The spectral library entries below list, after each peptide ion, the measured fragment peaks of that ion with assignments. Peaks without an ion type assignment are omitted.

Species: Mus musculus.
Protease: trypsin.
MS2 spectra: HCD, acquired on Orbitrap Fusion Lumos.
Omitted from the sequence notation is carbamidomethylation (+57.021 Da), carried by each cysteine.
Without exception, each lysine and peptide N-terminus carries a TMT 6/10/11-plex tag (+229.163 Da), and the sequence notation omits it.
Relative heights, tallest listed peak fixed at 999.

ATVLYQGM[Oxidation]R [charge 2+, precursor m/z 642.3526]
136.08 40 Imm-Y
158.09 28 y1-NH3
175.12 55 y1
230.17 93 intact tag
273.21 29 a1
301.21 49 b1
374.26 11 a2
402.26 57 b2
473.33 45 a3
483.31 11 b3-H2O
501.32 108 b3
586.41 21 a4
606.30 24 y5-CH4SO
610.35 999 precursor-CH4SO++
614.41 198 b4
719.38 32 y6-CH4SO
749.48 39 a5
777.47 89 b5
818.45 37 y7-CH4SO
877.54 22 a6
905.53 50 b6
919.50 93 y8-CH4SO
962.55 38 b7
1045.59 12 b8-CH4SO
P(correct): 0.99